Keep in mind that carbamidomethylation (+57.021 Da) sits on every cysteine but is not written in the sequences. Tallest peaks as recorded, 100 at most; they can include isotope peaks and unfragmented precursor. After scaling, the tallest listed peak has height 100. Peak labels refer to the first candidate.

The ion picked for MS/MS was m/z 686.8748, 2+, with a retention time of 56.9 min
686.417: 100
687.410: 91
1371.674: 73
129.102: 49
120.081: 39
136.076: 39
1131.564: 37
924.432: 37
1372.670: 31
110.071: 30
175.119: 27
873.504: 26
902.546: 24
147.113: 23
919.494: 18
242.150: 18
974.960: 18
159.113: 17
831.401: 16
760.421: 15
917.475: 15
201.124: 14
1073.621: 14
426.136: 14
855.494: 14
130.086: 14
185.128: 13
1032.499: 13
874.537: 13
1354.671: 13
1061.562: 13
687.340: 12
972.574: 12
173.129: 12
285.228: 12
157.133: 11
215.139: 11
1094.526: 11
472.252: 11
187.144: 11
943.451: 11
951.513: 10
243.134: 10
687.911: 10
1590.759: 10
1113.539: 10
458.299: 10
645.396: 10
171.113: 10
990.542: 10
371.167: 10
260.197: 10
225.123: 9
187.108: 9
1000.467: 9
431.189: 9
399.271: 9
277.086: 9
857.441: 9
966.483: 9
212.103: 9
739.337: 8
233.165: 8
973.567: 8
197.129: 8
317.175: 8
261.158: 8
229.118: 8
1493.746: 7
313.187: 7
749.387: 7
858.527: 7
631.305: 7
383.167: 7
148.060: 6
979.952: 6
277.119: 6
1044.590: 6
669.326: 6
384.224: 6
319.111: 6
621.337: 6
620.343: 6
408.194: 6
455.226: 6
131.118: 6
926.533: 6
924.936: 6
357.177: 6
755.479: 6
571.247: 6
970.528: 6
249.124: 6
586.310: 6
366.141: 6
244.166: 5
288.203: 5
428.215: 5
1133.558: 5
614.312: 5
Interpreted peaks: y1 +K at 147.113 | y2 +L at 260.197 | y6 at 645.396 | y7 +D at 760.421 | y8 +L at 873.504 | y9 +V at 972.574 | y10 +T at 1073.621 | y1-H2O at 129.102 | y1-NH3 at 130.086 | y8-H2O at 855.494 | b4-H2O at 383.167
Assignment: GNQTVLDTANVLK
How sure: 90%
Modifications: none
Error: -0.5 ppm
Intensity explained: 14%
Bonds covered: 7 of 12
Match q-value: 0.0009
Termini: one end was not made by the enzyme

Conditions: The protease used was trypsin. These spectra were measured on Orbitrap Exploris 480.